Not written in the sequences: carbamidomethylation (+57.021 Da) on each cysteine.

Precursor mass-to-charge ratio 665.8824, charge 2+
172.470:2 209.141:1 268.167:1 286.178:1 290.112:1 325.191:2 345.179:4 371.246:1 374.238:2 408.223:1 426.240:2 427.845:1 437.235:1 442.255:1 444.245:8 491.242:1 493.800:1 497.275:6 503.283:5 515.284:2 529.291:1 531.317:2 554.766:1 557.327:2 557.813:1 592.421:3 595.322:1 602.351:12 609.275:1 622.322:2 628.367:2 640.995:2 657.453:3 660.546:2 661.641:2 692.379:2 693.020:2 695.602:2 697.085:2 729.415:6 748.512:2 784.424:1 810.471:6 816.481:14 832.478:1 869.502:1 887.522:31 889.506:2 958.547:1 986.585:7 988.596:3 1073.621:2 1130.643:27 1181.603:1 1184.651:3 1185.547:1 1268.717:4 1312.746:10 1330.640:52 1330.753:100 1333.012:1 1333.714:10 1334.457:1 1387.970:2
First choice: TVGSVAK[+86.0368]VEQVK
Estimated probability: 0.90
Competing matches: none close
PTMs: hydroxyisobutyrylation on K7
Elemental formula: C58H103N15O20
Monoisotopic mass: 1329.7504 Da
Matched intensity: 62%
Backbone bonds with an ion: 9 of 11
Order not shown by the fragments: T1-V2, Q10-V11
Assigned peaks: 374.238: y3+ +QVK; 503.283: y4+ +E; 602.351: y5+ +V; 816.481: y6+ +K[+86.0368]; 887.522: y7+ +A; 986.585: y8+ +V; 493.800: y8++; 1073.621: y9+ +S; 1130.643: y10+ +G; 345.179: b4+; 444.245: b5+ +V; 515.284: b6+ +A; 729.415: b7+ +K[+86.0368]; 1184.651: b11+; 869.502: y7-H2O+; 426.240: b5-H2O+; 497.275: b6-H2O+; 810.471: b8-H2O+; 1330.753: p+

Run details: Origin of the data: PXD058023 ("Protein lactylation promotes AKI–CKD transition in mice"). The sample was prepared from Mus musculus. Recorded for this sample: material: kidney. The digesting enzyme was trypsin. Data acquired on timsTOF Pro. Fragments with a clear isotope pattern were recalculated as singly charged ions.